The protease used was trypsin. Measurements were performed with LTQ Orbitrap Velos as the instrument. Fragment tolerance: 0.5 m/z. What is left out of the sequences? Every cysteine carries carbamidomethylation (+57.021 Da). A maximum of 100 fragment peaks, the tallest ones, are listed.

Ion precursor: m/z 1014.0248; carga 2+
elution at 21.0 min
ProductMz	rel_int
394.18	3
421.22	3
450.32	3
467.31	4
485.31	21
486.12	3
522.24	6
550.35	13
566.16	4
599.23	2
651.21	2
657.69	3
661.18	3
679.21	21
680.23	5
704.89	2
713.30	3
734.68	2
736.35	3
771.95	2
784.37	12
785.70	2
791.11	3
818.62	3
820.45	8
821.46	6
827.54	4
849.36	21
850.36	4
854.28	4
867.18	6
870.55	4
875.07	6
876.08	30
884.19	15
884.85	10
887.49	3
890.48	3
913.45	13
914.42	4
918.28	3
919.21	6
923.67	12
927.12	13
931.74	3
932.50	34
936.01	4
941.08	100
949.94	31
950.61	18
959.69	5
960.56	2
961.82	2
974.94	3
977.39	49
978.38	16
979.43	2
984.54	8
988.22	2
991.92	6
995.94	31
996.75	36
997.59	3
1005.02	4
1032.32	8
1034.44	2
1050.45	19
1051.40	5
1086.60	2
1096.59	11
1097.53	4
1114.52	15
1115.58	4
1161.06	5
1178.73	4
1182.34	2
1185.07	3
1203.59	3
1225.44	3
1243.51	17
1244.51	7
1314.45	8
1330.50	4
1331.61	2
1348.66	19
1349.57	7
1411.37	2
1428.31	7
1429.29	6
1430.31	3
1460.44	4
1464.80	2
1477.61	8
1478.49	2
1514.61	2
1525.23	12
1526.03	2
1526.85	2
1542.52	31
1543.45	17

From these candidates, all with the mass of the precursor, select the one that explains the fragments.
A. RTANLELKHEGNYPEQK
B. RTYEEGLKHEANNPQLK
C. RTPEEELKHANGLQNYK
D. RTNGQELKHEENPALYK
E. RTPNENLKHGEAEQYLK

Choice B, RTYEEGLKHEANNPQLK. b and y ions matched to peaks: 5 for A, 26 for B, 4 for C, 5 for D and 5 for E.

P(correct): 99%
Interpreted peaks: 485.31 (y4+), 599.23 (y5+), 713.30 (y6+), 784.37 (y7+), 913.45 (y8+), 1050.45 (y9+), 1348.66 (y12+), 421.22 (b3+), 550.35 (b4+), 679.21 (b5+), 736.35 (b6+), 849.36 (b7+), 977.39 (b8+), 1114.52 (b9+), 1243.51 (b10+), 1314.45 (b11+), 1542.52 (b13+), 941.08 (b16++), 467.31 (y4-H2O+), 927.12 (y16-H2O++), 661.18 (b5-H2O+), 1096.59 (b9-H2O+), 1225.44 (b10-H2O+), 522.24 (a4+), 651.21 (a5+), 486.12 (y4+ isotope), 680.23 (b5+ isotope), 850.36 (b7+ isotope), 914.42 (y8+ isotope), 978.38 (b8+ isotope), 1051.40 (y9+ isotope), 1115.58 (b9+ isotope), 1244.51 (b10+ isotope), 1349.57 (y12+ isotope), 1543.45 (b13+ isotope)